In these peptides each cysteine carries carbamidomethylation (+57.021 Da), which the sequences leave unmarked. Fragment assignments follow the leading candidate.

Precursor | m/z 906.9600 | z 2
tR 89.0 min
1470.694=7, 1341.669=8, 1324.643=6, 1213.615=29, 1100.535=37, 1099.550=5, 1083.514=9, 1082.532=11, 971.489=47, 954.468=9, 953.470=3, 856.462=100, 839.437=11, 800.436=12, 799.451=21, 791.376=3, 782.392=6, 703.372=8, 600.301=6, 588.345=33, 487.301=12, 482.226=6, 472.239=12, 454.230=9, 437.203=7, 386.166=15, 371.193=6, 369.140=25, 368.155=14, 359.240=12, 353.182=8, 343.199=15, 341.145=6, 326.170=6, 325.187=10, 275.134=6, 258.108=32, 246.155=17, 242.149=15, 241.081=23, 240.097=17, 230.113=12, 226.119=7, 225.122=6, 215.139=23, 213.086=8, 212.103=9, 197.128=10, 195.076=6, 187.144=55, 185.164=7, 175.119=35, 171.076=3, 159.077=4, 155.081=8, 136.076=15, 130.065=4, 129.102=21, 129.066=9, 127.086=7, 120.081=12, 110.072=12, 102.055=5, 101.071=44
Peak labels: 175.119 is y1; 246.155 is y2; 359.240 is y3; 487.301 is y4; 588.345 is y5; 799.451 is y7; 856.462 is y8; 971.489 is y9; 1100.535 is y10; 1213.615 is y11; 1341.669 is y12; 215.139 is b2; 343.199 is b3; 472.239 is b4; 600.301 is b5; 839.437 is y8-NH3; 953.470 is y9-H2O; 954.468 is y9-NH3; 1082.532 is y10-H2O; 1083.514 is y10-NH3; 1324.643 is y12-NH3; 791.376 is y14-NH3^2+; 197.128 is b2-H2O; 325.187 is b3-H2O; 326.170 is b3-NH3; 454.230 is b4-H2O; 187.144 is a2; 127.086 is internal GP-CO; 155.081 is internal GP; 212.103 is internal PN; 230.113 is internal TQ; 240.097 is internal QE-H2O; 242.149 is internal LQ; 258.108 is internal QE; 353.182 is internal LQE-H2O; 368.155 is internal QEQ-H2O; 371.193 is internal LQE; 386.166 is internal QEQ; 101.071 is Imm-Q; 102.055 is Imm-E
Top hit: TLQEQLEN[+0.9840]GPNTQLAR, probability 0.98
Modified residues: deamidation on N8
Elemental formula: C75H125N23O29
Precursor error: +2.3 ppm
Explained intensity: 77%
Backbone bonds with an ion: 13 of 15
Protein: Ribosome-binding protein 1 (RRBP1, Q9P2E9)
Species: Homo sapiens
Measured neutral mass: 1811.905 Da

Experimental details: Derived from Homo sapiens. Proteome profiling of primary human endothelial cells and fibroblasts activated with interleukin 1-beta, fractionated into secreted, cytoplasmic and nuclear proteins and quantified label-free. This dataset holds the nuclear protein fraction of untreated (control) normal human dermal fibroblasts. Experimental condition: material: primary fibroblasts; treatment: untreated control; extract: nuclear protein fraction; method: LC-MS/MS Q Exactive, data-dependent, label-free. The proteins underwent trypsin digestion. Fragmentation used: HCD.